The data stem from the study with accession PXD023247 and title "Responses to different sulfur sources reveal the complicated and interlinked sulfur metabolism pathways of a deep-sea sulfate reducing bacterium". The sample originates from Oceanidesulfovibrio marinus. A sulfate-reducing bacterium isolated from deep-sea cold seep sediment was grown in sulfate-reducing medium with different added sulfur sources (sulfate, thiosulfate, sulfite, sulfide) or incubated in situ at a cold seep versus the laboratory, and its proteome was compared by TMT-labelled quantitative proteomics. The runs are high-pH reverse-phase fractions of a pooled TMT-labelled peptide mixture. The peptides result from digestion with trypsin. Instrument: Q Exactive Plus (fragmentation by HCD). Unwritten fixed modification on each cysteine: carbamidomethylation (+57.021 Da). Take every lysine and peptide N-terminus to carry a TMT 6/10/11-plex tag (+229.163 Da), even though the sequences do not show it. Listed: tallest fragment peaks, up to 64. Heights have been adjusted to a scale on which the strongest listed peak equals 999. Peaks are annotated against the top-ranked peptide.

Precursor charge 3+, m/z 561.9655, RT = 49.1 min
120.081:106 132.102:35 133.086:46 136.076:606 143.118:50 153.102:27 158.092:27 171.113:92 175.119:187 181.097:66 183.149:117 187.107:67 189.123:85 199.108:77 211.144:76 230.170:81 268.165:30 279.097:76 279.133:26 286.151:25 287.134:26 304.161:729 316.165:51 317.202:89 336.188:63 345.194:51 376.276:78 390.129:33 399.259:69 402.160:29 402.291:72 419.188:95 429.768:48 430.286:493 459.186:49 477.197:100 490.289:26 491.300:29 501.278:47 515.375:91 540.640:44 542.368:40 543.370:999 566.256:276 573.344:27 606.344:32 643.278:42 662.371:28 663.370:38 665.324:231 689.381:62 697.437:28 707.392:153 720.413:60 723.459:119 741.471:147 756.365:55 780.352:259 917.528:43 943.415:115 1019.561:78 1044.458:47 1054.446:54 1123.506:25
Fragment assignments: 175.12 is y1, 304.16 is y2, 419.19 is y3, 566.26 is y4, 665.32 is y5, 780.35 is y6, 943.42 is y7, 1044.46 is y8, 317.20 is b1, 430.29 is b2, 543.37 is b3, 741.47 is b5, 1019.56 is b7, 158.09 is y1-NH3, 286.15 is y2-H2O, 287.13 is y2-NH3, 402.16 is y3-NH3, 1123.51 is y9-H2O, 723.46 is b5-H2O, 402.29 is a2, 515.38 is a3, 171.11 is PT-CO internal, 181.10 is PT-H2O internal, 183.15 is LP-CO internal, 199.11 is PT internal, 211.14 is LP internal, 279.10 is YD internal, 477.20 is PTYD internal, 120.08 is immonium F, 136.08 is immonium Y, 230.17 is intact tag
Candidates: {"SLLPTYDVFDER": "99%"}
Modified residues: only the fixed ones
Calculated mass: 1682.8718 Da
Precursor mass error: +1.7 ppm
From protein: Glutamine-dependent NAD(+) synthetase (nadE, A0A6P1ZIT3)
Organism: Oceanidesulfovibrio marinus
Observed mass: 1682.875 Da
Residues the ladder does not order: none